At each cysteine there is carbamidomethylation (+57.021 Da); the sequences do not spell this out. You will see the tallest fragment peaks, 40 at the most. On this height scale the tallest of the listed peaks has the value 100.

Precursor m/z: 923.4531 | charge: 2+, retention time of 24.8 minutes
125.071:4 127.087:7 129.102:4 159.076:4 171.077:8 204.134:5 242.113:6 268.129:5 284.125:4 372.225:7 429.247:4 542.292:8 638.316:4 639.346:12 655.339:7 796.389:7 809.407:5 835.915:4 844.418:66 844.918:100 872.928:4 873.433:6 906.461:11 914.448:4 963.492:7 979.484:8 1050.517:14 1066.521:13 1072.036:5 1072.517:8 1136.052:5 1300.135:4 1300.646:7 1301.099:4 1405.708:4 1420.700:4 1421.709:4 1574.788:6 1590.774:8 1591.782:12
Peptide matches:
1. TGPP[Oxidation]GP[Oxidation]SGISGPP[Oxidation]GPP[Oxidation]GPAGK 0.60
2. TGPP[Oxidation]GP[Oxidation]SGISGPPGP[Oxidation]P[Oxidation]GPAGK 0.10
Assigned peaks (best match): y2 +GK (204.134), y4 +PA (372.225), y5 +G (429.247), y6 +P[Oxidation] (542.292), y7 +P (639.346), y9 +P[Oxidation]G (809.407), y10 +P (906.461), y11 +G (963.492), y12 +S (1050.517), y16 (1420.700), y18 +P[Oxidation]G (1590.774), y19++ +P (844.418), y20++ +G (872.928), b2 +TG (159.076), b9 (796.389), y1-H2O (129.102), y19-NH3++ (835.915), p-H2O++ (914.448), internal-P[Oxidation]G (171.077), internal-SGP (242.113), internal-GPP[Oxidation] (268.129), internal-P[Oxidation]GP[Oxidation] (284.125), y19++ isotope (844.918), y20++ isotope (873.433), y16 isotope (1421.709), y18 isotope (1591.782)

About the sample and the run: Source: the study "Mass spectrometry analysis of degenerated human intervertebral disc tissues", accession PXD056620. The sample is from Homo sapiens. Sample details: material: intervertebral disc; clinical group: degenerative disc disease. The peptides come from proteins digested with trypsin. These are HCD spectra acquired on Q Exactive HF.